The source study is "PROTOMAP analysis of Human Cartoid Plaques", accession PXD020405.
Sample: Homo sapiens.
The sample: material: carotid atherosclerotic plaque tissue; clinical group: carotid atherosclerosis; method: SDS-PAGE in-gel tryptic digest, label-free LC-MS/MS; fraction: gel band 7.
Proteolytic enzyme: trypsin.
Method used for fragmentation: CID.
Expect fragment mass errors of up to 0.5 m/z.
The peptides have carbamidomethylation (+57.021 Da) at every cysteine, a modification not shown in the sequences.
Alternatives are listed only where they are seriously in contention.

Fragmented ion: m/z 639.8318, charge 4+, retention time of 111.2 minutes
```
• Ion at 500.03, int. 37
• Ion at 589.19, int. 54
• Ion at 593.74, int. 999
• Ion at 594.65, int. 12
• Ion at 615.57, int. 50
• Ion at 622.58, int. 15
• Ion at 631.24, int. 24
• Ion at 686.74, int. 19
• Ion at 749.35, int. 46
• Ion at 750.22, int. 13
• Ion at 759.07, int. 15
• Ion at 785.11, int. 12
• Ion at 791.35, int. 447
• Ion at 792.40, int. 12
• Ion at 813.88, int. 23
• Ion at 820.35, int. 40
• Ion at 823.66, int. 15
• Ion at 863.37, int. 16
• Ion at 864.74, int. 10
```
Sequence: HVCRHAAVALGQARAM[Oxidation]VPEDVPR
Match probability: 60%
Peak labels: [(791.35, "b(15)-H2O²⁺ or b(15)-NH3²⁺"), (813.88, "y(15)²⁺")]